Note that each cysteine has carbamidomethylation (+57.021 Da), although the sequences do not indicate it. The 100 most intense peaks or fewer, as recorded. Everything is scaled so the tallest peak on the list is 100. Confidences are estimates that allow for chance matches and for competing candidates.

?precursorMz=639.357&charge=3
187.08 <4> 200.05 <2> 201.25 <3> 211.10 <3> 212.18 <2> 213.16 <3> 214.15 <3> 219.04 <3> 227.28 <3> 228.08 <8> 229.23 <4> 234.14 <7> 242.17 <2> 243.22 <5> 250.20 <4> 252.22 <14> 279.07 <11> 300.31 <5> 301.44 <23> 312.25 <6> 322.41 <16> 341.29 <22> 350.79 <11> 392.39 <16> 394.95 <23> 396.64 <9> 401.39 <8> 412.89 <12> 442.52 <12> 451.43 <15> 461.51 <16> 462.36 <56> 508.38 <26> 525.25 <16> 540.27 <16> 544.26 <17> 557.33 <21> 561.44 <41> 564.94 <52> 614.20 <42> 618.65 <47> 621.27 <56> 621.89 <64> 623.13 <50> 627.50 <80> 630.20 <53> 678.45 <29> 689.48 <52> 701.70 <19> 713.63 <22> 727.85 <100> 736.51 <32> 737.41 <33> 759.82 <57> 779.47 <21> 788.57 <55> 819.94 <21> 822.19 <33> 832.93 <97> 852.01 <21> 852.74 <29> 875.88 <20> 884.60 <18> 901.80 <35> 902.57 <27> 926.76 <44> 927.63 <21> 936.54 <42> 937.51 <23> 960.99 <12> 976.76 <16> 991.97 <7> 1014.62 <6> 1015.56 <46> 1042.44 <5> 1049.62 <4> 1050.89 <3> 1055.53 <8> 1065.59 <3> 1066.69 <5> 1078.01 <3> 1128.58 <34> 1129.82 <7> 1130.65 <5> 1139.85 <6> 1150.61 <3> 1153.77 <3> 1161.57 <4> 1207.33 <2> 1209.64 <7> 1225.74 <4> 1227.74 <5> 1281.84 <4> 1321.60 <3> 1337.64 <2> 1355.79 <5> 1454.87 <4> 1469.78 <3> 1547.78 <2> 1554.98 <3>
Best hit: LNNDDSVSGILVQVPLPK[Label:13C(6)15N(2)] [90%]
Mods: a heavy SILAC label on K18
Formula: C78[13C]6H142N20[15N]2O28
Calculated mass: 1915.0506 Da
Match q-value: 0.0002
From protein: Bifunctional protein FolD (folD, A6QFS2)
Residues: 85-102
Organism: Staphylococcus aureus
Order not shown by the fragments: L1-N2, N3-G9, P15-L16, P17-K18
Peak labels: 211.10 -> b2-NH3, 228.08 -> b2, 234.14 -> y2-H2O, 252.22 -> y2, 394.95 -> y7^2, 451.43 -> y8^2, 462.36 -> y4, 544.26 -> a5, 561.44 -> y5, 564.94 -> b11^2, 614.20 -> b12^2, 678.45 -> b13^2, 689.48 -> y6, 727.85 -> b14^2, 788.57 -> y7, 832.93 -> b16^2, 884.60 -> y8-NH3, 901.80 -> y8 or y17^2, 1014.62 -> y9, 1015.56 -> b10, 1128.58 -> b11, 1209.64 -> b12-H2O, 1227.74 -> b12, 1355.79 -> b13, 1454.87 -> b14

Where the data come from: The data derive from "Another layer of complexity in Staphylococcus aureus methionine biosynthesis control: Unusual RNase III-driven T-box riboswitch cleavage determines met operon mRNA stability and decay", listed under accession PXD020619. Sample origin: Staphylococcus aureus subsp. aureus str. Newman. Sample conditions: strain: Newman; material: cells; medium: chemically defined medium without methionine; treatment: methionine addition after methionine deprivation; dose: 10 mM methionine. Proteins were subjected to digestion with trypsin. Fragment m/z values are accurate only to about 0.5.